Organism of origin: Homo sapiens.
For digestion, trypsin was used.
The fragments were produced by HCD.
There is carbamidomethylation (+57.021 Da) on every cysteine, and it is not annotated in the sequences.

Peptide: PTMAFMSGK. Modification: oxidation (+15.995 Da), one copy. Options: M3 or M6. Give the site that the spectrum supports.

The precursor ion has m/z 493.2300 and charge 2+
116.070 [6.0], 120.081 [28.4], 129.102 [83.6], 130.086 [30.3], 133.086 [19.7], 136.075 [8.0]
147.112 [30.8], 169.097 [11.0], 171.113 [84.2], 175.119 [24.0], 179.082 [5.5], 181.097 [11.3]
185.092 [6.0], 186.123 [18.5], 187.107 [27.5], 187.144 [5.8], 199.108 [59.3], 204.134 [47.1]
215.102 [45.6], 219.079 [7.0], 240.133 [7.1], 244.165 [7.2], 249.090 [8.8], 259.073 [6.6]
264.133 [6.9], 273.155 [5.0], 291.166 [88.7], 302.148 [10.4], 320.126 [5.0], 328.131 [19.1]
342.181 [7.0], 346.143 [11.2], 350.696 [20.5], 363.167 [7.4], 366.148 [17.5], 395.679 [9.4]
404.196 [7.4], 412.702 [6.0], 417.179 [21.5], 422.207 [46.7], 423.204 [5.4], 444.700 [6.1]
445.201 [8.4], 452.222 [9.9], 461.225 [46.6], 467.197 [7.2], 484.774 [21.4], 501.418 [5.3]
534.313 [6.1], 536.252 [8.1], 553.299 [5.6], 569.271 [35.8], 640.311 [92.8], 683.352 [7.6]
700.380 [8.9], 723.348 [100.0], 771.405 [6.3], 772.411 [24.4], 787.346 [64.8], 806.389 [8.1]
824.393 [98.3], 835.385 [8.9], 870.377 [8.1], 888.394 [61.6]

The site is M3, and the peptide is written PTM(ox)AFMSGK. Supporting ion data: y4 at 422.207, y5 at 569.271 and y6 at 640.311. Fit: M3, not M6.

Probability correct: 99%
Annotation: [(147.11, "y1"), (204.13, "y2"), (291.17, "y3"), (422.21, "y4"), (569.27, "y5"), (640.31, "y6"), (787.35, "y7"), (888.39, "y8"), (444.70, "y8²⁺"), (199.11, "b2"), (346.14, "b3"), (417.18, "b4"), (129.10, "y1-H2O"), (130.09, "y1-NH3"), (186.12, "y2-H2O"), (187.11, "y2-NH3"), (273.16, "y3-H2O"), (404.20, "y4-H2O"), (723.35, "y7-CH4SO"), (824.39, "y8-CH4SO"), (870.38, "y8-H2O"), (412.70, "y8-CH4SO²⁺"), (181.10, "b2-H2O"), (328.13, "b3-H2O"), (171.11, "a2"), (461.23, "p-CH4SO²⁺"), (219.08, "M(ox)A internal"), (249.09, "TM(ox) internal"), (320.13, "TM(ox)A internal"), (366.15, "M(ox)AF internal"), (467.20, "TM(ox)AF internal"), (120.08, "immonium F")]